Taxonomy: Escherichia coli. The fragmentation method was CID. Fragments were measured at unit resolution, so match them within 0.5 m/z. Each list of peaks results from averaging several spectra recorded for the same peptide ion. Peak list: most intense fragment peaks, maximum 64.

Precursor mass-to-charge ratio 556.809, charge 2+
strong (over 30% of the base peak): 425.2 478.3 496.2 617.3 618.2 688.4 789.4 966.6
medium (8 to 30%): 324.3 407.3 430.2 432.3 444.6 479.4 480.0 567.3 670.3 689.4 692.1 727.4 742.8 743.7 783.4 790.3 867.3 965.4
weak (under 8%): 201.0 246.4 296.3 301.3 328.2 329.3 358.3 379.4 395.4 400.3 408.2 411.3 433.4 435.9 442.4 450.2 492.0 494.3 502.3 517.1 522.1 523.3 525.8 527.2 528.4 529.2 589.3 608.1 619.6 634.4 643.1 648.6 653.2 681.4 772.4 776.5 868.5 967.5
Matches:
  Q[Gln->pyro-Glu]LVTAANWVK (very strong)
Formula: C52H81N13O14 | Monoisotopic mass: 1111.6026 Da | Explained intensity: 68% | Backbone bonds with an ion: 8 of 9 | Protein's organism: Escherichia coli
Peak annotations: y3 = 432.3; y5 = 617.3; y6 = 688.4; y7 = 789.4; y8++ = 444.6; b3 = 324.3; b4 = 425.2; b5 = 496.2; b6 = 567.3; b7 = 681.4; b8 = 867.3; b9 = 966.6; y4-NH3 = 529.2; y6-H2O = 670.3; y7-NH3 = 772.4; b4-H2O = 407.3; b5-H2O = 478.3; a3 = 296.3; b5-H2O iso1 = 479.4; y5 iso1 = 618.2; y6 iso1 = 689.4; y7 iso1 = 790.3; b9 iso1 = 967.5